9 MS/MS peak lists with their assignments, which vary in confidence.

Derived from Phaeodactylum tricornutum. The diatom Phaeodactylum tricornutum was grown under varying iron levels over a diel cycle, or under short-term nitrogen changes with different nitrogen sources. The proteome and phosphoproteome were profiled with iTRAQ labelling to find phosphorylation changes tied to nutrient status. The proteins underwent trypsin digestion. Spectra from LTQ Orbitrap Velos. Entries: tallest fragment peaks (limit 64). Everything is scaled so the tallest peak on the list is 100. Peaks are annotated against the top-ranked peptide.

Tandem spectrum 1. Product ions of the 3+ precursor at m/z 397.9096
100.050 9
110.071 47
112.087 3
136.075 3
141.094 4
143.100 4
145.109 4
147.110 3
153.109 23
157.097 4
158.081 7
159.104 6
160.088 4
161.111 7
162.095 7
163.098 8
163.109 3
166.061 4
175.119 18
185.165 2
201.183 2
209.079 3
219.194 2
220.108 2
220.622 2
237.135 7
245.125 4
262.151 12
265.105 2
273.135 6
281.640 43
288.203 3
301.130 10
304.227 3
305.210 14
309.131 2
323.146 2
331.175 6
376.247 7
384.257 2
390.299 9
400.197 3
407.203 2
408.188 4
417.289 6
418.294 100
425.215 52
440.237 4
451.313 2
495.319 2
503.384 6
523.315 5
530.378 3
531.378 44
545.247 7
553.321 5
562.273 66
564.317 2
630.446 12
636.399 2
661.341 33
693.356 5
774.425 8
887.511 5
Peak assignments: y1 at 175.119 | y2 at 262.151 | y3 at 425.215 | y4 at 562.273 | y4++ at 281.640 | y5 at 661.341 | y5++ at 331.175 | y6 at 774.425 | b1 at 418.294 | b2 at 531.378 | b3 at 630.446 | b4++ at 384.257 | y2-NH3 at 245.125 | y3-H2O at 407.203 | y3-NH3 at 408.188 | y4-NH3 at 545.247 | a1 at 390.299 | a2 at 503.384 | internal VH at 237.135 | internal HY-CO at 273.135 | internal HY at 301.130 | internal VHY at 400.197 | H immonium at 110.071 | R-NH3 immonium at 112.087 | Y immonium at 136.075 | whole tag at 305.210
Candidate sequences:
  [iTRAQ8plex]-LIVHYSR (prob. 95%)
Order not fixed by the main ion series: none

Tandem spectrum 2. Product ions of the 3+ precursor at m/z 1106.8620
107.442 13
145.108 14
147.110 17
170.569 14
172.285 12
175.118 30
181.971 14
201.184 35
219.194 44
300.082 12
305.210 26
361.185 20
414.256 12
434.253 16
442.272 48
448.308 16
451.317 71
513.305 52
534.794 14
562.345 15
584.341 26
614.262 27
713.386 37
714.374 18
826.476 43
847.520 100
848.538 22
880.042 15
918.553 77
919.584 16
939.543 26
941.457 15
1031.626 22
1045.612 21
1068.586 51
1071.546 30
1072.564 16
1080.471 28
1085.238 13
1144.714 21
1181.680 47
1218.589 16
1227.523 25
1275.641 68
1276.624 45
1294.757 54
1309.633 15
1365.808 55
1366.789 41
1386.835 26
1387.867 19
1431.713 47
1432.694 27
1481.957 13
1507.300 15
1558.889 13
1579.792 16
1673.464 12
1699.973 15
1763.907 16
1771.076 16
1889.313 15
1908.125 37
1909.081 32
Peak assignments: y1 at 175.118 | y3 at 361.185 | y9 at 1071.546 | y11 at 1275.641 | y13 at 1431.713 | y16 at 1763.907 | b1 at 434.253 | b8 at 1080.471 | b9 at 1227.523 | whole tag at 305.210
Candidate sequences:
  [iTRAQ8plex]-ESGNDDSAM[Oxidation]SQIGQFGVGFYSTFLVADR (prob. 85%)
Order not fixed by the main ion series: S2-A8, S10-I12, G13-F15, G16-V17, G18-F19, Y20-V25, A26-D27

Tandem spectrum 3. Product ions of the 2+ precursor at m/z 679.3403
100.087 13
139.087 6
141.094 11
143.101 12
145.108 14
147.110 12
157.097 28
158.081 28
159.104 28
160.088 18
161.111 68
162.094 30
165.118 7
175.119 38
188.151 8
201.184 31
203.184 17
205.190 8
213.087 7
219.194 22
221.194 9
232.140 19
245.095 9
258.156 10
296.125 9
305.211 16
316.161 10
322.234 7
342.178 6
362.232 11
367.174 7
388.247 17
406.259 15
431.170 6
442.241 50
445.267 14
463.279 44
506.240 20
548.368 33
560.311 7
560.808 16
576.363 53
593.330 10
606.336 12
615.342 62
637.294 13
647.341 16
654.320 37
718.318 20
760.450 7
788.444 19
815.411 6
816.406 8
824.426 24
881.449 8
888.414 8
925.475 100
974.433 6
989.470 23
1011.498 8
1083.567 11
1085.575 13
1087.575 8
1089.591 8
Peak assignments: y1 at 175.119 | b1 at 406.259 | b2 at 463.279 | b3 at 576.363 | b5 at 788.444 | y2-CH4SO at 258.156 | y4-CH4SO at 506.240 | y6-CH4SO at 718.318 | b2-H2O at 445.267 | a3 at 548.368 | a5 at 760.450 | parent-CH4SO++ at 647.341 | whole tag at 305.211
Candidate sequences:
  [iTRAQ8plex]-TGIPDM[Oxidation]TM[Oxidation]R (prob. 65%)

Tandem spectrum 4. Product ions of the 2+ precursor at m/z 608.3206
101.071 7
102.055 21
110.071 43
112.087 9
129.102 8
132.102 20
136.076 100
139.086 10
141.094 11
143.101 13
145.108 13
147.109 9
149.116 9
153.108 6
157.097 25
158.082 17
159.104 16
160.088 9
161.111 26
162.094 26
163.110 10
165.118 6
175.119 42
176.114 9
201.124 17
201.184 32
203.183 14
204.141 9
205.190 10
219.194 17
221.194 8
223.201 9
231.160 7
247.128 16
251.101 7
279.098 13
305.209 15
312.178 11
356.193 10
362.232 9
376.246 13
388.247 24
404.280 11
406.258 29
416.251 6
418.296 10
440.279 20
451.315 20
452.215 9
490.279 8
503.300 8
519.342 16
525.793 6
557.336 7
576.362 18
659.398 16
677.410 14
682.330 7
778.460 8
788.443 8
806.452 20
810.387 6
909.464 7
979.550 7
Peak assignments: y1 at 132.102 | y2 at 247.128 | y7 at 810.387 | b1 at 406.258 | b2 at 519.342 | b3 at 576.362 | b4 at 677.410 | b5 at 806.452 | b4-H2O at 659.398 | b5-H2O at 788.443 | a5 at 778.460 | E immonium at 102.055 | Y immonium at 136.076 | whole tag at 305.209
Candidate sequences:
  [iTRAQ8plex]-TLGTEYDL (prob. 95%)
Order not fixed by the main ion series: none

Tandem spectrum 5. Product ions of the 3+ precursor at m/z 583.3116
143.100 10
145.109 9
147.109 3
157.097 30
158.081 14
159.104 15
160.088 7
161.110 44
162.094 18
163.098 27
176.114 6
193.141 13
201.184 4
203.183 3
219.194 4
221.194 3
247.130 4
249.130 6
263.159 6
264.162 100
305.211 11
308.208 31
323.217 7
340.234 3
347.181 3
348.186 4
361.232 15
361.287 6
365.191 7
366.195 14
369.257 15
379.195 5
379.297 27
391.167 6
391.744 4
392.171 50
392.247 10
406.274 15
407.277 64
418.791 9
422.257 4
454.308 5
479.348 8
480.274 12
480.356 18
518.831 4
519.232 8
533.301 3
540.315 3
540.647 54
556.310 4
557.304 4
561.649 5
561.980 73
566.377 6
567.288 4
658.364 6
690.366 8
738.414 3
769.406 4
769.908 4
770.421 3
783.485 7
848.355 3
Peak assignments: no ion series assigned
Candidate sequences: no peptide assigned

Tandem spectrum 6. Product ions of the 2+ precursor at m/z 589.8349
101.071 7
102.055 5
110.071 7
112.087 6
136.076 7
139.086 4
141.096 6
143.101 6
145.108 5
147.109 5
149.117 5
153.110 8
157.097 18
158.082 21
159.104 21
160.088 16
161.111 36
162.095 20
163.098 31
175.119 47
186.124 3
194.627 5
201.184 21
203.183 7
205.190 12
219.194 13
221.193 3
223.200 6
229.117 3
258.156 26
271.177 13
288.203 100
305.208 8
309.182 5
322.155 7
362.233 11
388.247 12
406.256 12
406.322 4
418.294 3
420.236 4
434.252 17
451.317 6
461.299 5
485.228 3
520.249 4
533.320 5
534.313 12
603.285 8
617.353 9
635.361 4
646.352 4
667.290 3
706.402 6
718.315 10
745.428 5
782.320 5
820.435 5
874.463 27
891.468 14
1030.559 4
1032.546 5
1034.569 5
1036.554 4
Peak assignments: y1 at 175.119 | y2 at 288.203 | y6 at 646.352 | y7 at 745.428 | b1 at 434.252 | b2 at 533.320 | b6 at 891.468 | y2-NH3 at 271.177 | a1 at 406.256 | E immonium at 102.055 | R-NH3 immonium at 112.087
Candidate sequences:
  [iTRAQ8plex]-EVTAADLR (prob. 45%)

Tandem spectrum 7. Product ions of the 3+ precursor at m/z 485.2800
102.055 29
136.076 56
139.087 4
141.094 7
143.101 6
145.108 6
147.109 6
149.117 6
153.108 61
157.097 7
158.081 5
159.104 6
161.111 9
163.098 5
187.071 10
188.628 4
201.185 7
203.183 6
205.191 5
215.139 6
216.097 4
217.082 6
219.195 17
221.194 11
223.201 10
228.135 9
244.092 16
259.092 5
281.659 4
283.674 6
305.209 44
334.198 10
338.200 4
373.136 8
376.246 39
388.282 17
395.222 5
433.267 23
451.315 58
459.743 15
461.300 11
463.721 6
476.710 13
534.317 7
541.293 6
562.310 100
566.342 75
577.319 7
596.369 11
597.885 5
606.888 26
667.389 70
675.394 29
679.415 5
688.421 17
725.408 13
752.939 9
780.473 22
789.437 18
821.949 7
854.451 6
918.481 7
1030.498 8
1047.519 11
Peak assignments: y1 at 451.315 | y2 at 566.342 | y2++ at 283.674 | y3 at 667.389 | y3++ at 334.198 | y4 at 780.473 | b1 at 376.246 | whole tag at 305.209
Candidate sequences:
  [iTRAQ8plex]-ANPSITDK[iTRAQ8plex] (prob. 30%)

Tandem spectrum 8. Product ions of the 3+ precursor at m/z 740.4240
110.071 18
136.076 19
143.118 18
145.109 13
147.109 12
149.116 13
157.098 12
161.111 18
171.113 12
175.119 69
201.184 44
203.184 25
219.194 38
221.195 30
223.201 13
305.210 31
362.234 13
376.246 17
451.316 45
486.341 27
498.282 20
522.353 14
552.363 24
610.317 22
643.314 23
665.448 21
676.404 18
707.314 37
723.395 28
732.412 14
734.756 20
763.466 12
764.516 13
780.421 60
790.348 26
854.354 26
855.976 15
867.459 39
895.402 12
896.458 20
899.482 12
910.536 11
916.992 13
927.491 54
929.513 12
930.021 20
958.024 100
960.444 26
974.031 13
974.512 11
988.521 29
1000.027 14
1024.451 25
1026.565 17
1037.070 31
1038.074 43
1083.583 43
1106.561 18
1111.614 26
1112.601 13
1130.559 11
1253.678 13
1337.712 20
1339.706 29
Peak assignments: y1 at 175.119 | y4 at 486.341 | y10 at 1111.614 | y16++ at 855.976 | y17++ at 929.513 | b1 at 362.234 | b7++ at 498.282 | b14++ at 867.459 | b15++ at 916.992 | whole tag at 305.210 | y17++ 13C at 930.021
Candidate sequences:
  [iTRAQ8plex]-GFGSVSRIPLNGEDVLVR (prob. 65%)

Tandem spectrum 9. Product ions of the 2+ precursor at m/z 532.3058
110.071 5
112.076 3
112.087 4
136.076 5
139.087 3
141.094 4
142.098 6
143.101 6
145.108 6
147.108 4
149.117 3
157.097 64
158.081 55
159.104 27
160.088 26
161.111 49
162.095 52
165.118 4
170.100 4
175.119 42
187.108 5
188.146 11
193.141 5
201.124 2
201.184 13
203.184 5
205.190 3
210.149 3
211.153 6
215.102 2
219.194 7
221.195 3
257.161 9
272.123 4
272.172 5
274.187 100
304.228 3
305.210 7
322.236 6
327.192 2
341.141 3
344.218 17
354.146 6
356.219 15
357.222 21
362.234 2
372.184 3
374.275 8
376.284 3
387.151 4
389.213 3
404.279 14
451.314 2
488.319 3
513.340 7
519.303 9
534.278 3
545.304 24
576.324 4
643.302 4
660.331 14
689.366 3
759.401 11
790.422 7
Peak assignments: no ion series assigned
Candidate sequences: no peptide assigned